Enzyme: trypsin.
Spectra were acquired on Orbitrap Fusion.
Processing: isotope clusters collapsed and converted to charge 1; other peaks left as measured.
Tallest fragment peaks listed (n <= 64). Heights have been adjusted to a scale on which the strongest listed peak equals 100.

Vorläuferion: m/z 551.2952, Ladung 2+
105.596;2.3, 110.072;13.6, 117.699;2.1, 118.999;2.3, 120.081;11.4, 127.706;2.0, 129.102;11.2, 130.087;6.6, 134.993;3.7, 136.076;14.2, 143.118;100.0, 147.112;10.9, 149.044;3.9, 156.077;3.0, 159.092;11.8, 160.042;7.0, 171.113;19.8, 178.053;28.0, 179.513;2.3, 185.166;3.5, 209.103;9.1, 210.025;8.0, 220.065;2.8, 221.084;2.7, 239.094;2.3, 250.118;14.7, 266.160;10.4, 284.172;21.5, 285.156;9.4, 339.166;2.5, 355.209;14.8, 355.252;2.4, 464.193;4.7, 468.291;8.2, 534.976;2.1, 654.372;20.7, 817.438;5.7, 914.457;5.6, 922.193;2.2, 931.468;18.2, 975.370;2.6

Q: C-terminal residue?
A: Lysine, i.e. K.

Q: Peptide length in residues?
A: Number of residues: 9.

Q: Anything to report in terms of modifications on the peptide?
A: Nope.

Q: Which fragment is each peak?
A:
y1	147.11
y2	284.17
y3	355.21
y4	468.29
y5	654.37
y6	817.44
b2	171.11
b3	285.16
y1-H2O	129.10
y1-NH3	130.09
y2-H2O	266.16
y7-NH3	914.46
a2	143.12
int. AH	209.10
int. NYW	464.19
immonium H	110.07
immonium Y	136.08
immonium W	159.09

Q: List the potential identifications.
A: GINYWLAHK
Certainty: 99%

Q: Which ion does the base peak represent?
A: The signal at m/z 143.118 corresponds to a2, namely the first 2 residues (GI), charge 1+, minus CO.

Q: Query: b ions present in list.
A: b2 and b3.

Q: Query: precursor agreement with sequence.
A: We calculate m/z 551.2956, so the error is -0.8 ppm.